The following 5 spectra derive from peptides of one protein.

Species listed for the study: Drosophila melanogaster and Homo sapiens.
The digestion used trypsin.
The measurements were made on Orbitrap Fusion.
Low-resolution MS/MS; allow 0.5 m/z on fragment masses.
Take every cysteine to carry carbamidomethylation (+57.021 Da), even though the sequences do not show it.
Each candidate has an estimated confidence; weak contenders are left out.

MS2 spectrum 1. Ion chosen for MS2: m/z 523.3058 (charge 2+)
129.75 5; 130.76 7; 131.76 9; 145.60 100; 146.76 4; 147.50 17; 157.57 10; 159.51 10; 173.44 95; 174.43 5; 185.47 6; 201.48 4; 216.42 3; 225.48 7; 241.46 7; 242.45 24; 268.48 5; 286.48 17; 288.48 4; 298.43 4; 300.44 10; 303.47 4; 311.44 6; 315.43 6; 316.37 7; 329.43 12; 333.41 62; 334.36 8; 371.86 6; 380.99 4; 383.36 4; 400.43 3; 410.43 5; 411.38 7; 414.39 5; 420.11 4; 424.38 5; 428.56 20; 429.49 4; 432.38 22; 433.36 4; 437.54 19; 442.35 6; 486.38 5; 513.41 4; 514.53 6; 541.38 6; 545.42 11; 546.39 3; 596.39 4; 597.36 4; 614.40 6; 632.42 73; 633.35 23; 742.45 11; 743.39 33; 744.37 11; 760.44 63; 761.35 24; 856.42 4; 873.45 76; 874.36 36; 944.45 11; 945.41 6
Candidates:
1. TALQSLVWK (high, 99%)
Fragment annotation: 173.44 = b2, 873.45 = y7, 632.42 = y5, 760.44 = y6, 333.41 = y2, 874.36 = y7 iso1, 761.35 = y6 iso1, 633.35 = y5 iso1, 432.38 = y3, 428.56 = y7-H2O^2, 437.54 = y7^2, 286.48 = b3, 944.45 = y8, 545.42 = y4, 742.45 = y6-H2O, 514.53 = precursor-H2O^2, 945.41 = y8 iso1, 597.36 = b6-NH3, 380.99 = y6^2, 433.36 = y3 iso1, 596.39 = b6-H2O, 546.39 = y4 iso1

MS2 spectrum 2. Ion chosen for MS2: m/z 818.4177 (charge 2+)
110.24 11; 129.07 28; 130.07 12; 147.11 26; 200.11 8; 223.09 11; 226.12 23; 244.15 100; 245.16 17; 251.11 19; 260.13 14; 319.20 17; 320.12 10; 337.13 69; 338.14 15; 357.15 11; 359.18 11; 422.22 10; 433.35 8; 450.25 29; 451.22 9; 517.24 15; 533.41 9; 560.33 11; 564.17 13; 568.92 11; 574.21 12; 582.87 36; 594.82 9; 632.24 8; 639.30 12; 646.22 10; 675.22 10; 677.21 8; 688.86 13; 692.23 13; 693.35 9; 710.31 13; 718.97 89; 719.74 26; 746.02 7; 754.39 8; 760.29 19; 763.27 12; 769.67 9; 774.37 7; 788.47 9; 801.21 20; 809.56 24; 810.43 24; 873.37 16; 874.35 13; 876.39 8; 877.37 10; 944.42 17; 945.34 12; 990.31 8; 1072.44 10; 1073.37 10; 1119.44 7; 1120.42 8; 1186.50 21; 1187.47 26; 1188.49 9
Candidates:
1. AQHLNQALNECLPK (high, 99%)
Fragment annotation: 244.15 = y2, 718.97 = y12^2, 337.13 = b3, 450.25 = b4, 129.07 = y1-H2O, 147.11 = y1, 809.56 = precursor-H2O^2, 226.12 = y2-H2O, 1186.50 = y10, 760.29 = y6, 944.42 = y8, 319.20 = b3-H2O, 873.37 = y7, 517.24 = y4, 692.23 = b6, 564.17 = b5, 945.34 = y8 iso1, 763.27 = b7, 357.15 = y3, 422.22 = a4, 675.22 = b6-NH3, 1072.44 = y9, 646.22 = y5, 451.22 = b4 iso1, 876.39 = b8, 200.11 = b2, 433.35 = b4-NH3, 1119.44 = b10

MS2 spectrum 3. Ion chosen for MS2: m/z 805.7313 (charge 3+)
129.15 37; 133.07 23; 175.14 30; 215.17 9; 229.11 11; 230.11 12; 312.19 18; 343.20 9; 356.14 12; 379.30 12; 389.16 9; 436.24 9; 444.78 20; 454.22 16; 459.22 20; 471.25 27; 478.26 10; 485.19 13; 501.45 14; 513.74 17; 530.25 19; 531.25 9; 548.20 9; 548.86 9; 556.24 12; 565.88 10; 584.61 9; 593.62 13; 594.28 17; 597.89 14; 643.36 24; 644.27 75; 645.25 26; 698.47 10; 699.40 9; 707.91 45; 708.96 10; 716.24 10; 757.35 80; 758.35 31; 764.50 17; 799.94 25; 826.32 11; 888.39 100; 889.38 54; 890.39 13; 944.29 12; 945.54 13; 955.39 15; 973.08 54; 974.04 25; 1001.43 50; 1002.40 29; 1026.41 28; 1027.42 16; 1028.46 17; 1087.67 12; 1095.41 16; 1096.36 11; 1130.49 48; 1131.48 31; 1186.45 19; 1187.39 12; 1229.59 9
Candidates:
1. KLTQPEEEACVEIMLNAFHR (high, 99%)
Fragment annotation: 888.39 = y7, 757.35 = y6, 644.27 = y5, 973.08 = y16^2, 889.38 = y7 iso1, 1001.43 = y8, 1130.49 = y9, 707.91 = b12^2, 758.35 = y6 iso1, 1131.48 = y9 iso1, 175.14 = y1, 1002.40 = y8 iso1, 1026.41 = b9, 471.25 = b4, 645.25 = y5 iso1, 799.94 = precursor-H2O^3, 643.36 = b11^2, 459.22 = y3, 444.78 = y7^2, 1186.45 = b10, 530.25 = y4, 312.19 = y2, 513.74 = b9^2, 764.50 = b13^2, 1027.42 = b9 iso1, 454.22 = b4-NH3, 955.39 = b8, 501.45 = y8^2, 593.62 = b10^2, 379.30 = y6^2, 1187.39 = b10 iso1, 230.11 = y3^2, 1087.67 = y18^2, 826.32 = b7, 565.88 = y9^2, 478.26 = b8^2, 343.20 = b3, 1229.59 = y10, 531.25 = y4 iso1

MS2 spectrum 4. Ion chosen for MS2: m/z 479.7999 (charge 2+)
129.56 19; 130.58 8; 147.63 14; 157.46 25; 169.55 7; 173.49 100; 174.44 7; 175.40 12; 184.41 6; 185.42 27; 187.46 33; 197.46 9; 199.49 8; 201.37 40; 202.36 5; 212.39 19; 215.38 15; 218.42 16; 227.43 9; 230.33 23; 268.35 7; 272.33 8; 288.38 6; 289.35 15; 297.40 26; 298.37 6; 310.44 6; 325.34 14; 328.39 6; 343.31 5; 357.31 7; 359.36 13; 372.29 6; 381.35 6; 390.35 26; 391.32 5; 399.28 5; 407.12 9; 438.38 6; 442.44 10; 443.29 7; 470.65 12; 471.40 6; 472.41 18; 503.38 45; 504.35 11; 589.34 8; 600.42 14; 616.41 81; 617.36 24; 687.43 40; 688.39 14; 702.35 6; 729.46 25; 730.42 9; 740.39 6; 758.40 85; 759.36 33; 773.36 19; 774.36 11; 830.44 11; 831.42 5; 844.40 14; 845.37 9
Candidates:
1. GATLLLTAAK (high, 99%)
Fragment annotation: 616.41 = y6, 503.38 = y5, 390.35 = y4, 729.46 = y7, 617.36 = y6 iso1, 230.33 = b3, 218.42 = y2, 289.35 = y3, 325.34 = b4-H2O, 830.44 = y8, 504.35 = y5 iso1, 730.42 = y7 iso1, 272.33 = y3-NH3, 438.38 = b5-H2O, 372.29 = y4-H2O, 831.42 = y8 iso1, 343.31 = b4, 391.32 = y4 iso1

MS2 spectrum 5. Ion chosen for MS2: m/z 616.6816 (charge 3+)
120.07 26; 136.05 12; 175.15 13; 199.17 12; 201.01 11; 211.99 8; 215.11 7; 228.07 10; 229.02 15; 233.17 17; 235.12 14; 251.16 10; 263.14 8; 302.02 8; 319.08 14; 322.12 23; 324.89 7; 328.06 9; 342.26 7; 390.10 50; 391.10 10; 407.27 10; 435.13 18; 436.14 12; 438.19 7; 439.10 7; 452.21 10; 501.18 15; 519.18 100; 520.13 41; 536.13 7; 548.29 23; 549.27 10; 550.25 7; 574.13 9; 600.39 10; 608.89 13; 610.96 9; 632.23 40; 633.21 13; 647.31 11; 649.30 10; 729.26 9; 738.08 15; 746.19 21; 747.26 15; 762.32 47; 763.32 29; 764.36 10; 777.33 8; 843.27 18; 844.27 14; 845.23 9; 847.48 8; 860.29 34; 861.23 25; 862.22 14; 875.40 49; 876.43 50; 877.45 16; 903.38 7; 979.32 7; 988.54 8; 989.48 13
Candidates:
1. LAHLIVDLLNNIEAGSR (high, 99%)
Fragment annotation: 519.18 = y5, 390.10 = y4, 875.40 = b8, 762.32 = b7, 520.13 = y5 iso1, 632.23 = y6, 860.29 = y8, 763.32 = b7 iso1, 322.12 = b3, 548.29 = b5, 746.19 = y7, 843.27 = y8-NH3, 435.13 = b4, 501.18 = y5-H2O, 319.08 = y3, 633.21 = y6 iso1, 175.15 = y1, 608.89 = b11^2, 647.31 = b6, 549.27 = b5 iso1, 391.10 = y4 iso1, 729.26 = y7-NH3, 988.54 = b9, 302.02 = y3-NH3, 438.19 = b8^2

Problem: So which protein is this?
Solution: Integrator complex subunit 5 (omd, Q9VFS6, Drosophila melanogaster).

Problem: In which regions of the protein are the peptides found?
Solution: TALQSLVWK (105-113), KLTQPEEEACVEIMLNAFHR (170-189), GATLLLTAAK (334-343), AQHLNQALNECLPK (511-524), LAHLIVDLLNNIEAGSR (595-611).

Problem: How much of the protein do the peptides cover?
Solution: They account for 70 of the protein's 994 residues (7%).